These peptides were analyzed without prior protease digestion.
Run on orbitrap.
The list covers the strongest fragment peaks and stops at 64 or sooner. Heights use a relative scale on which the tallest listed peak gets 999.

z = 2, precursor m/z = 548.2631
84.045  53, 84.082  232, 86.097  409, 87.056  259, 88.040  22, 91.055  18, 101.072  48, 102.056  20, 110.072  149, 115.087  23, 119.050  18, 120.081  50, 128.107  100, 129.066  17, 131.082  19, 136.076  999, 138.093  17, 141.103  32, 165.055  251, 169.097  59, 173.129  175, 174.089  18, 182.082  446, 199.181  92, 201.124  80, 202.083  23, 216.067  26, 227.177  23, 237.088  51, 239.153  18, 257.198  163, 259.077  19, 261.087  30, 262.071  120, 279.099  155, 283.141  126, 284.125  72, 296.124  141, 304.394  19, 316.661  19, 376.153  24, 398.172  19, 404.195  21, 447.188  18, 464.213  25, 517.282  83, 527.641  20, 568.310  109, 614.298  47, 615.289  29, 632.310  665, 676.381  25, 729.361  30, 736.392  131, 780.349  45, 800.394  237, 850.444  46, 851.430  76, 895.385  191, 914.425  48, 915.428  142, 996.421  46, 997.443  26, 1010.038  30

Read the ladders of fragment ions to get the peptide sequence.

Precursor: m/z 548.2631; charge: 2+; neutral mass: 1094.512 Da.

In the y series, reading runs from the C-terminus and begins at water plus a proton (19.018):
y1 182.082: +163.064 = Y
y2 296.124: +114.042 = N
y4 464.213: +168.089 = a gap (could be A + P, in either order)
MH+ - last y ion: 631.31 = residues not identified by this step

Series: b; read from: N-terminus; start: a proton (1.007):
b(n) 404.195: +403.188 = residues not identified by this step
b(n) 517.282: +113.087 = L/I
b(n) 632.310: +115.028 = D
b(n) 729.361: +97.051 = P
b(n) 800.394: +71.033 = A
b(n) 914.425: +114.031 = N
MH+ less water exceeds the last b ion by 163.08, corresponding to Y

That gives [gap 403.188]LDPANY; these steps do not settle the rest. Read L as L or I.

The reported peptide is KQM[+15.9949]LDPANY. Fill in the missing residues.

Gap 403.188 -> KQM[+15.9949] (403.189)
The whole peptide comes to 1094.507 Da, against 1094.512 measured.

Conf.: 99%
Fragment assignments: 84.045: Imm-Q-NH3 | 84.082: Imm-K-NH3 | 86.097: Imm-L/I | 87.056: Imm-N | 88.040: Imm-D | 101.072: Imm-Q | 136.076: Imm-Y | 141.103: internal-PA-CO | 169.097: internal-PA | 182.082: y(1) | 239.153: b(2)-H2O | 279.099: y(2)-NH3 | 283.141: internal-PAN | 284.125: internal-DPA | 296.124: y(2) | 316.661: b(5)++ | 376.153: internal-M[+15.9949]LD | 404.195: b(3) | 447.188: y(4)-NH3 | 464.213: y(4) | 517.282: b(4) | 568.310: b(5)-CH4SO | 614.298: b(5)-H2O | 615.289: b(5)-NH3 | 632.310: b(5) | 729.361: b(6) | 800.394: b(7) | 850.444: b(8)-CH4SO | 914.425: b(8)